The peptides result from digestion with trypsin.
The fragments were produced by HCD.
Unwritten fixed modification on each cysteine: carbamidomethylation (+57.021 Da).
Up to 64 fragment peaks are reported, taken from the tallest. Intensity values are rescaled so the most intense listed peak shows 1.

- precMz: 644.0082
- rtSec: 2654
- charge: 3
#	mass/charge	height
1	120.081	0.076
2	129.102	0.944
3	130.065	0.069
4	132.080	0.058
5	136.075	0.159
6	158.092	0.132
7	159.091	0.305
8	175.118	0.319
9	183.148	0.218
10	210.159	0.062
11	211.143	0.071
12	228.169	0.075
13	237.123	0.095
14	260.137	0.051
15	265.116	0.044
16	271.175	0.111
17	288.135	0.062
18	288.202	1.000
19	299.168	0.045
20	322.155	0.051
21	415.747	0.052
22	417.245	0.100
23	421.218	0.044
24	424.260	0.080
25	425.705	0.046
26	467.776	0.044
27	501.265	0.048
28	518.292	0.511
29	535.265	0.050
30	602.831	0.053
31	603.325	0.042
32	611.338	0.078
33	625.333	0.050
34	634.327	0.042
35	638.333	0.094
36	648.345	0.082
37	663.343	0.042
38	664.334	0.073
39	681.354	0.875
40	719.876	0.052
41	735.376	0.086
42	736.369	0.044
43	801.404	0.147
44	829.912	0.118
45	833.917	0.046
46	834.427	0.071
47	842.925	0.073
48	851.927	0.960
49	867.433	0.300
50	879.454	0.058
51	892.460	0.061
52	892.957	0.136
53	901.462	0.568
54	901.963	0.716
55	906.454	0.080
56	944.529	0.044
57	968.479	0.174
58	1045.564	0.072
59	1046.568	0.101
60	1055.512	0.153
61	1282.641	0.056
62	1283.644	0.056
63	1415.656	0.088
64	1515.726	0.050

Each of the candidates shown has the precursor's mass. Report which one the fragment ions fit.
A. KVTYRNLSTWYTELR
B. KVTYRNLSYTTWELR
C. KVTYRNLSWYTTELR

KVTYRNLSTWYTELR, candidate A.

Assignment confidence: 0.99
Peak annotations: y1 175.118 | y2 288.202 | y3 417.245 | y4 518.292 | y5 681.354 | y6 867.433 | y7 968.479 | y8 1055.512 | y10 1282.641 | y11 2+ 719.876 | y12 2+ 801.404 | y13 2+ 851.927 | y14 2+ 901.462 | b2 228.169 | b10 2+ 625.333 | y1-NH3 158.092 | y2-NH3 271.175 | y4-NH3 501.265 | y5-H2O 663.343 | y5-NH3 664.334 | y6-NH3 2+ 425.705 | y13-H2O 2+ 842.925 | y14-H2O 2+ 892.460 | y14-NH3 2+ 892.957 | b2-H2O 210.159 | b2-NH3 211.143 | b8-H2O 944.529 | b9-NH3 1046.568 | precursor-NH3 3+ 638.333 | int. TY-CO 237.123 | int. TW-CO 260.137 | int. TY 265.116 | int. TW 288.135 | int. TYR 421.218 | immonium Y 136.075 | immonium W 159.091 | y14 2+ isotope 901.963 | y10 isotope 1283.644